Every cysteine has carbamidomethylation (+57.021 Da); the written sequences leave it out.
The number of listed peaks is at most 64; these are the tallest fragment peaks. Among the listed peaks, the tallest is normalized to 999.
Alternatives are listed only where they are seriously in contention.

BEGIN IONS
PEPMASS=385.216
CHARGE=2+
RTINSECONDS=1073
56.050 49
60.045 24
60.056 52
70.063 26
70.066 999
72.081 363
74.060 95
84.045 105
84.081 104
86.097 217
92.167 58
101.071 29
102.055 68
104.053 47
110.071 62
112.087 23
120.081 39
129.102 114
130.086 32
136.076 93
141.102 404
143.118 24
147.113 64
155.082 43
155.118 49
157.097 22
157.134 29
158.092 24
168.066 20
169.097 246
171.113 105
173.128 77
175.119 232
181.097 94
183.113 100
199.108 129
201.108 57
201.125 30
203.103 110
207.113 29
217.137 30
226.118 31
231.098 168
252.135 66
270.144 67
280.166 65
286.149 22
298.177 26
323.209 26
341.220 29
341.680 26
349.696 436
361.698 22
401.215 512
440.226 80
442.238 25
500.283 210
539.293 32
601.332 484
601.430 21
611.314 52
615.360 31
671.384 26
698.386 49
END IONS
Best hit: APTVPER
Reliability: 0.99
Other contenders: none close
Bonds covered: 5 of 6
Fragment annotation: 175.119 [y1]; 401.215 [y3]; 500.283 [y4]; 601.332 [y5]; 698.386 [y6]; 349.696 [y6++]; 169.097 [b2]; 270.144 [b3]; 158.092 [y1-NH3]; 286.149 [y2-H2O]; 252.135 [b3-H2O]; 141.102 [a2]; 171.113 [PT-CO internal]; 173.128 [TV-CO internal]; 181.097 [PT-H2O internal]; 183.113 [TV-H2O internal]; 199.108 [PT internal]; 201.125 [TV internal]; 280.166 [PTV-H2O internal]; 298.177 [PTV internal]; 70.066 [imm P]; 72.081 [imm V]; 74.060 [imm T]; 84.045 [imm E-H2O]; 102.055 [imm E]; 112.087 [imm R-NH3]

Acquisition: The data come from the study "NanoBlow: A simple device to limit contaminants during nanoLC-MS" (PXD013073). The specimen is from Mus musculus. Proteins were subjected to digestion with trypsin. Setup: Q Exactive, HCD.